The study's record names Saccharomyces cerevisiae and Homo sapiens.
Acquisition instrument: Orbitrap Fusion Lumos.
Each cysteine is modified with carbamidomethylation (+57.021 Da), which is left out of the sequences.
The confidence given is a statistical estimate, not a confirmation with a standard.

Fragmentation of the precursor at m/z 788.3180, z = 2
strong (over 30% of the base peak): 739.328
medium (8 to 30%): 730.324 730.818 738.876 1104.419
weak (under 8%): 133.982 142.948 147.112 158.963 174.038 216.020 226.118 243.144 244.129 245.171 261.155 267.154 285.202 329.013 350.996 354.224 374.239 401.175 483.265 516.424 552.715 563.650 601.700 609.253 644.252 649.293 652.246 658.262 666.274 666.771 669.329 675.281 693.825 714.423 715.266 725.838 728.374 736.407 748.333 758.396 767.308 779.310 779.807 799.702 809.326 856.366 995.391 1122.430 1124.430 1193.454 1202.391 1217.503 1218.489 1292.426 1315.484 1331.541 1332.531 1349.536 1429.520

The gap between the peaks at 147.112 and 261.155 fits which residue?
The match is asparagine (N): gap 114.043, residue mass 114.043.

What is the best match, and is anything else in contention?
RKS(+79.97)EGECCDLNK
Posterior probability: 0.99

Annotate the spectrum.
y1 147.112; y2-H2O 243.144; y2-NH3 244.129; y2 261.155; b2 285.202; b3-H3PO4 354.224; y3 374.239; b4-H3PO4 483.265; b9-H3PO4++ 552.715; b9++ 601.700; b10-H3PO4++ 609.253; y5 649.293; b11-H3PO4++ 666.274; b11-H3PO4++ iso1 666.771; b6-H3PO4 669.329; b11++ 715.266; parent-H3PO4++ 739.328; b6 767.308; parent-H2O++ 779.310; parent-NH3++ 779.807; y6 809.326; y8 995.391; b9-H3PO4 1104.419; y9 1124.430; y10-H3PO4 1193.454; b9 1202.391; b10-H3PO4 1217.503; b10-H3PO4 iso1 1218.489; b10 1315.484; b11-H3PO4 1331.541; b11-H3PO4 iso1 1332.531; b11 1429.520

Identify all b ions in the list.
b2, b6, b9, b10 and b11.